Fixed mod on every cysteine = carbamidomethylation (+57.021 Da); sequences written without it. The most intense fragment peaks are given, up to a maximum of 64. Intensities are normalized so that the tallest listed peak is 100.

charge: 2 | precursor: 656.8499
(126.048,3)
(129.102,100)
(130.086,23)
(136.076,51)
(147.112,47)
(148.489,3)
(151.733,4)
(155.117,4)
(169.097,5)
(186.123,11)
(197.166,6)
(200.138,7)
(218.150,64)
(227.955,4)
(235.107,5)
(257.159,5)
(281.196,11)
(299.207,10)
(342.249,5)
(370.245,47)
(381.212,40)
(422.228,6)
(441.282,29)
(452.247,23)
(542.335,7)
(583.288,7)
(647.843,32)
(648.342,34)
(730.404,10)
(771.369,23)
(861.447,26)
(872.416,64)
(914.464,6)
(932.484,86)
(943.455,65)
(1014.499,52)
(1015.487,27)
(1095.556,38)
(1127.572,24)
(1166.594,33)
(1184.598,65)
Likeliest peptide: KGLAATTSMAYAK, 0.99
PTMs: none
Formula: C57H97N15O18S
Monoisotopic mass: 1311.6857 Da
Cleavages seen: 11 of 12
Protein: Fanconi anemia group E protein (FANCE, Q9HB96)
Protein positions: 479-491
Organism: Homo sapiens
Measured neutral mass: 1311.685 Da
Order taken from the database: T7-S8
Fragment annotation:
(126.048,3) (?)
(129.102,100) (y1-H2O)
(130.086,23) (y1-NH3)
(136.076,51) (imm(Y))
(147.112,47) (y1)
(148.489,3) (?)
(151.733,4) (?)
(155.117,4) (?)
(169.097,5) (b2-NH3)
(186.123,11) (b2)
(197.166,6) (?)
(200.138,7) (y2-H2O)
(218.150,64) (y2)
(227.955,4) (?)
(235.107,5) (int(AY))
(257.159,5) (?)
(281.196,11) (b3-H2O)
(299.207,10) (b3)
(342.249,5) (a4)
(370.245,47) (b4)
(381.212,40) (y3)
(422.228,6) (b9-H2O++)
(441.282,29) (b5)
(452.247,23) (y4)
(542.335,7) (?)
(583.288,7) (y5)
(647.843,32) (precursor-H2O++)
(648.342,34) (precursor-NH3++)
(730.404,10) (b8)
(771.369,23) (y7)
(861.447,26) (b9)
(872.416,64) (y8)
(914.464,6) (?)
(932.484,86) (b10)
(943.455,65) (y9)
(1014.499,52) (y10)
(1015.487,27) (?)
(1095.556,38) (b11)
(1127.572,24) (y11)
(1166.594,33) (b12)
(1184.598,65) (y12)

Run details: The origin of the sample is Homo sapiens. Proteins were proteolysed with trypsin. The technique used to fragment the peptides was HCD.